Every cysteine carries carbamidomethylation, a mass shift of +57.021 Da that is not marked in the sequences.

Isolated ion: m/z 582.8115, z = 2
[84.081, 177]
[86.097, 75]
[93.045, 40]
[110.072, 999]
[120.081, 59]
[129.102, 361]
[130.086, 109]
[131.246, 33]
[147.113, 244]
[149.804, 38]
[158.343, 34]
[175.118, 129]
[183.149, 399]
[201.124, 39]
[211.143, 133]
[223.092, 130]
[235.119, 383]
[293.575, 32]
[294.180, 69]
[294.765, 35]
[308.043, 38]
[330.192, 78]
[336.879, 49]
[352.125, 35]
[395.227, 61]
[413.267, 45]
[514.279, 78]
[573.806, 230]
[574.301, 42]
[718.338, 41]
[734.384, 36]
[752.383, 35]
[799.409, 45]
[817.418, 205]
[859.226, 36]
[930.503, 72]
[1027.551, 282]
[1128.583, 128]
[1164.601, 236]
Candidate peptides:
1. HPIVEGHTFK, confident
PTMs: none; Calculated monoisotopic mass: 1163.6087 Da; Precursor mass error: -0.3 ppm; Share of listed intensity explained: 79%; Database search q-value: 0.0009; Neutral mass: 1163.608 Da; Order not fixed by the main ion series: E5-H7
Ion assignments: y1 147.113; y2 294.180; y3 395.227; y6 718.338; y7 817.418; y8 930.503; y9 1027.551; y9^2+ 514.279; b2 235.119; y1-18 129.102; y1-17 130.086; y7-18 799.409; b3-18 330.192; b7-18 752.383; precursor-18^2+ 573.806; precursor-17^2+ 574.301; int(PI-28) 183.149; int(PI) 211.143; imm(K-17) 84.081; imm(L/I) 86.097; imm(H) 110.072; imm(F) 120.081

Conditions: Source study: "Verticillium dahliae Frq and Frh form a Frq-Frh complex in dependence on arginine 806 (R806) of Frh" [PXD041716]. The sample under study is from Verticillium dahliae JR2. Recorded for this sample: strain: JR2; material: mycelium; medium: simulated xylem medium; time: 2 days; extract: GFP pull-down eluate. Digestion protease: trypsin. Instrument for these spectra: Q Exactive HF. These are deconvoluted peaks, so an ion of higher charge, the precursor included, can appear at its 1+ m/z.